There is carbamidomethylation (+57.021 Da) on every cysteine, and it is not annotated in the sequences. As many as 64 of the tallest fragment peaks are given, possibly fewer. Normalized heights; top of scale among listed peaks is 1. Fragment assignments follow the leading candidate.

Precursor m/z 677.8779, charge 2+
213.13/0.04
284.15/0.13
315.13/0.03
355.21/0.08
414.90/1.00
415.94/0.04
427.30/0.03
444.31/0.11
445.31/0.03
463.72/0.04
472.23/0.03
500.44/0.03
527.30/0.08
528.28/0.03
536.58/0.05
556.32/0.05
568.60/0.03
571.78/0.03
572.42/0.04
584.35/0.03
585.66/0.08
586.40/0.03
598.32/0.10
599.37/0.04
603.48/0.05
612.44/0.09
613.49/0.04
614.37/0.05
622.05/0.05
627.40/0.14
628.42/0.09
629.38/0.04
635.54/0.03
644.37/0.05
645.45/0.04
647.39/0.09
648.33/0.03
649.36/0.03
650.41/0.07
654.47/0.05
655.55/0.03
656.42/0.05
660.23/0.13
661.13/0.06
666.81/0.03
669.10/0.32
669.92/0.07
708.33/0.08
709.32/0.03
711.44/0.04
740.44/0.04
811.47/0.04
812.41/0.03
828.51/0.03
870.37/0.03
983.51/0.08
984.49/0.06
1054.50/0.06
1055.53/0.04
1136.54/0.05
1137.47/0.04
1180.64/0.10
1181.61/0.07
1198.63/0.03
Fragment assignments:
mz,ion
213.13,b2
284.15,b3
355.21,b4
414.90,y7++
427.30,y3-NH3
444.31,y3
445.31,y3 13C
472.23,y8++
527.30,b6
528.28,b6 13C
556.32,y4-NH3
571.78,y11++
598.32,b7
599.37,b7 13C
627.40,y5-NH3
644.37,y5
669.10,precursor-H2O++
711.44,b8
740.44,y6-NH3
811.47,y7-NH3
828.51,y7
983.51,y9-NH3
984.49,y9-NH3 13C
1054.50,y10-NH3
1055.53,y10-NH3 13C
1180.64,b12
1181.61,b12 13C
ID: [+42.0106]-GLAAGDAIAEIRR
Confidence: probable
Calculated mass: 1353.7365 Da; Precursor mass error: +3.5 ppm; Matched intensity: 62%; Bond coverage: 9 of 12; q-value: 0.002

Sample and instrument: Experimental condition: run type: standard; material: synthetic tryptic peptide pool. Instrument used: Orbitrap Fusion ETD. Fragmentation used: CID. The fragment scans are low resolution (about ±0.5 m/z). The peptides are synthetic standards.